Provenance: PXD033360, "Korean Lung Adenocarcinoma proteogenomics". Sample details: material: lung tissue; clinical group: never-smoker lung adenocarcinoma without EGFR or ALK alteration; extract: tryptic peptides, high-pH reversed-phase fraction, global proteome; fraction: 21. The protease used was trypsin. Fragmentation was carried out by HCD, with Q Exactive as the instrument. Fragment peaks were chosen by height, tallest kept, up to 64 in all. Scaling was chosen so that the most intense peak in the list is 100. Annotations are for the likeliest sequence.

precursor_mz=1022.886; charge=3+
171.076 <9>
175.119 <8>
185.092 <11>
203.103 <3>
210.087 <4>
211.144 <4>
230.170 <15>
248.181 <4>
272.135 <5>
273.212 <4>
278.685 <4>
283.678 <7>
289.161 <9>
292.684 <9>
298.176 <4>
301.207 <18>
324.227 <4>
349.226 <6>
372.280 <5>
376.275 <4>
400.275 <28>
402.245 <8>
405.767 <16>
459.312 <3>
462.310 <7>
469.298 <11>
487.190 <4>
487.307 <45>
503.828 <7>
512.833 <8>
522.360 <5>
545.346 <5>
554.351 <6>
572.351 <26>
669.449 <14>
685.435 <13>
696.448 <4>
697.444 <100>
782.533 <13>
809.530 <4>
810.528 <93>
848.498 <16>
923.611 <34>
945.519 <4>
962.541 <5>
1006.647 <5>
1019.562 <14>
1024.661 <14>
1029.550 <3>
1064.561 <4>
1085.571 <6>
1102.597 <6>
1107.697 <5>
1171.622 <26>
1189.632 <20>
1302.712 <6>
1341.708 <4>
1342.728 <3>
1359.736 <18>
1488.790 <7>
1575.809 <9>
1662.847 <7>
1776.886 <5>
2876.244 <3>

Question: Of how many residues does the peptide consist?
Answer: Peptide length = 27 residues.

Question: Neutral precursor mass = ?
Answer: 3065.636 Da, from (m/z − 1.00728) × 3.

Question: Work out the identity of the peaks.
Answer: 175.119 is y1 | 289.161 is y2 | 402.245 is y3 | 572.351 is y5 | 685.435 is y6 | 848.498 is y7 | 962.541 is y8 | 1019.562 is y9 | 301.207 is b1 | 400.275 is b2 | 487.307 is b3 | 697.444 is b5 | 810.528 is b6 | 923.611 is b7 | 1024.661 is b8 | 272.135 is y2-NH3 | 945.519 is y8-NH3 | 1102.597 is y10-CH4SO | 1189.632 is y11-CH4SO | 1302.712 is y12-CH4SO | 1359.736 is y13-CH4SO | 1575.809 is y15-CH4SO | 1662.847 is y16-CH4SO | 1776.886 is y17-CH4SO | 469.298 is b3-H2O | 1006.647 is b8-H2O | 1107.697 is b9-H2O | 273.212 is a1 | 372.280 is a2 | 459.312 is a3 | 669.449 is a5 | 782.533 is a6 | 185.092 is internal SP | 203.103 is internal TT | 211.144 is internal PL | 298.176 is internal SPL | 324.227 is internal PLL | 230.170 is tag ion

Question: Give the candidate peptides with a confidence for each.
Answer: {"(tmt)-AVSPLLLTTTNSSEGLSM(ox)GNYIGLINR": "99%"}

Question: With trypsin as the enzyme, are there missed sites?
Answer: Count: 0.

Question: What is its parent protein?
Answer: Interferon-induced, double-stranded RNA-activated protein kinase (EIF2AK2, P19525), residues 81 to 107.

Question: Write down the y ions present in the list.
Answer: y1, y2, y3, y5, y6, y7, y8 and y9.

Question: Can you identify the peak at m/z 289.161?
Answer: Peak at m/z 289.161, assigned y2: the last 2 residues (NR), charge 1+.